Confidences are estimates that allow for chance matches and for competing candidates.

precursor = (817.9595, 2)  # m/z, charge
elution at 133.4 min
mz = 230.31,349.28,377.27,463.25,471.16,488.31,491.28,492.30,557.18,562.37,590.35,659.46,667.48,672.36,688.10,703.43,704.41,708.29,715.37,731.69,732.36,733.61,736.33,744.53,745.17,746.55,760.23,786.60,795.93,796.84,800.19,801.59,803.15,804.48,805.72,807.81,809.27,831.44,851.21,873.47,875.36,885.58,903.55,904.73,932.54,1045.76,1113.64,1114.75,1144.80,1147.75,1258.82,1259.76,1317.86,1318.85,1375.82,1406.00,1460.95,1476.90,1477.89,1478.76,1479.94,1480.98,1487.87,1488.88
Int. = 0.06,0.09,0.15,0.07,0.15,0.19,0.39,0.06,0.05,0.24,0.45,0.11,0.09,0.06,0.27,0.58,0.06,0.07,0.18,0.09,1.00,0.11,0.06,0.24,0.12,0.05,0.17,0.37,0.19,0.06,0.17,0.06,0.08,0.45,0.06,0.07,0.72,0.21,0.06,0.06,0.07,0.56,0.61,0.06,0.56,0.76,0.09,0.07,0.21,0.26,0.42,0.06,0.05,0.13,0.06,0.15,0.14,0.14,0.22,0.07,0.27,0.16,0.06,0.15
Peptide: [TMT6plex]-FNVLTVPFPSER
Est. probability: 0.99
Molecular formula: C74[13C]4H120N17[15N]O20
Explained intensity: 69%
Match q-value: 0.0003
Organism: Paratrimastix pyriformis
Peaks accounted for: 488.31 is y4, 732.36 is y6, 831.44 is y7, 932.54 is y8, 1045.76 is y9, 1144.80 is y10, 1258.82 is y11, 377.27 is b1, 491.28 is b2, 590.35 is b3, 703.43 is b4, 804.48 is b5, 903.55 is b6, 1147.75 is b8, 1460.95 is b11, 471.16 is y4-NH3, 715.37 is y6-NH3, 786.60 is b5-H2O, 885.58 is b6-H2O, 349.28 is a1, 463.25 is a2, 562.37 is a3, 809.27 is precursor-H2O^2, 492.30 is b2 13C, 704.41 is b4 13C, 904.73 is b6 13C, 1259.76 is y11 13C

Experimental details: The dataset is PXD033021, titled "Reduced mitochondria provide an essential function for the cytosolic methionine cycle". The sample was prepared from Paratrimastix pyriformis. Sample conditions: material: cells; tmt channels: differential centrifugation subcellular fractions (LOPIT). The proteins had been digested by trypsin. These are CID spectra acquired on Orbitrap Fusion. Fragments were measured at unit resolution, so match them within 0.5 m/z.